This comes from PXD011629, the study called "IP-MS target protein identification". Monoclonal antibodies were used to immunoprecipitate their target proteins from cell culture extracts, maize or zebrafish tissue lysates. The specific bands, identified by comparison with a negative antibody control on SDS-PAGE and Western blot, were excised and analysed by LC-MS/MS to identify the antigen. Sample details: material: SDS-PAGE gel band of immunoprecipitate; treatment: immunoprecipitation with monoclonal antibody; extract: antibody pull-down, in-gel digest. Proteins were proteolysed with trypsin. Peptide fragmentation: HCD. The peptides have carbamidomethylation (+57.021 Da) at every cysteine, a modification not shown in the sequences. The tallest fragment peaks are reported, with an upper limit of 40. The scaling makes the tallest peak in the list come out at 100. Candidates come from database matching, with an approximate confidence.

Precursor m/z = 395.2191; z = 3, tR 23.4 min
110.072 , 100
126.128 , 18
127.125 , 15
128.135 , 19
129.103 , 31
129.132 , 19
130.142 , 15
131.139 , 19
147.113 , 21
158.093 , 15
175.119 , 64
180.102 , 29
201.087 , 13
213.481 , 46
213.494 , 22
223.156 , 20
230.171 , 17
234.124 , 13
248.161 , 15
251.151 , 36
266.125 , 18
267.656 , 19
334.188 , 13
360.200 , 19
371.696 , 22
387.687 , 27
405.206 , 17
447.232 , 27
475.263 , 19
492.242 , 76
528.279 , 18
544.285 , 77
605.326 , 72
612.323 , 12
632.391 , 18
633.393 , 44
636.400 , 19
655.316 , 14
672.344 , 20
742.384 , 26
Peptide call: KAELHLSTER
Estimated probability: 99%
Mods: none
Bonds covered: 6 of 9
Protein: HAUS augmin-like complex subunit 1 (HAUS1, Q96CS2)
Taxon: Homo sapiens
Neutral mass: 1182.635 Da
Assigned peaks:
110.072 , 100 [imm. H]
126.128 , 18 [?]
127.125 , 15 [?]
128.135 , 19 [?]
129.103 , 31 [?]
129.132 , 19 [?]
130.142 , 15 [?]
131.139 , 19 [?]
147.113 , 21 [?]
158.093 , 15 [y1-NH3]
175.119 , 64 [y1]
180.102 , 29 [?]
201.087 , 13 [?]
213.481 , 46 [?]
213.494 , 22 [?]
223.156 , 20 [?]
230.171 , 17 [?]
234.124 , 13 [?]
248.161 , 15 [?]
251.151 , 36 [?]
266.125 , 18 [?]
267.656 , 19 [?]
334.188 , 13 [?]
360.200 , 19 [?]
371.696 , 22 [y6(2+)]
387.687 , 27 [?]
405.206 , 17 [y3]
447.232 , 27 [?]
475.263 , 19 [?]
492.242 , 76 [y4]
528.279 , 18 [y9(2+)]
544.285 , 77 [?]
605.326 , 72 [y5]
612.323 , 12 [?]
632.391 , 18 [?]
633.393 , 44 [?]
636.400 , 19 [?]
655.316 , 14 [?]
672.344 , 20 [?]
742.384 , 26 [y6]